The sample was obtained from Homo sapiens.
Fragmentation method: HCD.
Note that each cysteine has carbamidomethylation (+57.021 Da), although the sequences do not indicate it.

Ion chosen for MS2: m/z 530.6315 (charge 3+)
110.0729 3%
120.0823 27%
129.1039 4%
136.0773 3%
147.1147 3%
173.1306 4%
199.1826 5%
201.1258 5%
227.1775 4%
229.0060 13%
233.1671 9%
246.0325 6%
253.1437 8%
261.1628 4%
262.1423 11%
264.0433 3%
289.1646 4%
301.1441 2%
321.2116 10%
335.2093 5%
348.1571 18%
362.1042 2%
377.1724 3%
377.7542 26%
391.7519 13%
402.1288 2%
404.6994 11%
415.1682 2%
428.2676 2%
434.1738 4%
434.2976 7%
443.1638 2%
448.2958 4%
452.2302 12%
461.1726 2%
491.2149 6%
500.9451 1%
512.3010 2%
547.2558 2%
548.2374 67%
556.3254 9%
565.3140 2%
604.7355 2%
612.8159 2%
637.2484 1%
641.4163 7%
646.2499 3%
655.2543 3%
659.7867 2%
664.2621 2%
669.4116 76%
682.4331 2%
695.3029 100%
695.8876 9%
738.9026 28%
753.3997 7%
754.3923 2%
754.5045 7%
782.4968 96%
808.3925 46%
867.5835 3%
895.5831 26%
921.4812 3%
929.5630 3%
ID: VVTKAGLILFGNDDK
Chance of being right: 0.90
Modified residues: none | Elemental formula: C72H120N18O22 | Share of listed intensity explained: 44% | Backbone bonds with an ion: 8 of 14 | From protein: Cytosolic 10-formyltetrahydrofolate dehydrogenase (ALDH1L1, O75891) | Protein positions: 271-285 | Order taken from the database: V1-L7
Fragment assignments: {"Imm-F": 120.0823, "y1-18": 129.1039, "y1": 147.1147, "int VT-28": 173.1306, "int LI-28": 199.1826, "int VT": 201.1258, "int LI": 227.1775, "int LF-28": 233.1671, "int LF": 261.1628, "y2": 262.1423, "y6^2": 348.1571, "y3": 377.1724, "int GNDD": 402.1288, "y7^2": 404.6994, "int FGND": 434.1738, "y4": 491.2149, "y5": 548.2374, "y6": 695.3029, "y7": 808.3925, "y8": 921.4812}